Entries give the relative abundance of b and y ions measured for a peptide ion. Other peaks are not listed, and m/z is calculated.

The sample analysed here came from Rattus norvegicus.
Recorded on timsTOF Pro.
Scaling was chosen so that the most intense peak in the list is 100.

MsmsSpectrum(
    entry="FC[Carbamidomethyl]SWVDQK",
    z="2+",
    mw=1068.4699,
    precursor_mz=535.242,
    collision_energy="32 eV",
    peaks=[
    (308.106, 88, "b2"),
    (390.198, 100, "y3"),
    (395.138, 63, "b3"),
    (489.267, 58, "y4"),
    (675.346, 52, "y5"),
    (762.378, 79, "y6"),
    (922.409, 69, "y7")
]
)

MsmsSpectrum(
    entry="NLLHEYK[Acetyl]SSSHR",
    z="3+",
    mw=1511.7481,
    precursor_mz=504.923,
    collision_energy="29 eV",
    peaks=[
    (287.141, 44, "y5 2+"),
    (312.178, 41, "y2"),
    (399.210, 31, "y3"),
    (478.277, 35, "b4"),
    (486.242, 100, "y4"),
    (573.274, 71, "y5"),
    (586.776, 28, "y9 2+"),
    (601.296, 22, "b10 2+"),
    (607.320, 21, "b5"),
    (643.318, 59, "y10 2+"),
    (699.860, 46, "y11 2+"),
    (743.379, 33, "y6"),
    (770.383, 24, "b6"),
    (906.443, 14, "y7"),
    (940.489, 37, "b7"),
    (1035.485, 25, "y8"),
    (1172.544, 12, "y9")
]
)

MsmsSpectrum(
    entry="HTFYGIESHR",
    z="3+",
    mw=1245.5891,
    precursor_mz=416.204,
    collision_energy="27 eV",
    peaks=[
    (312.178, 86, "y2"),
    (386.182, 100, "b3"),
    (399.210, 53, "y3"),
    (431.214, 56, "y7 2+"),
    (468.217, 28, "b8 2+"),
    (528.253, 54, "y4"),
    (606.267, 73, "b5"),
    (641.337, 89, "y5"),
    (698.358, 54, "y6"),
    (719.351, 18, "b6"),
    (861.421, 32, "y7")
]
)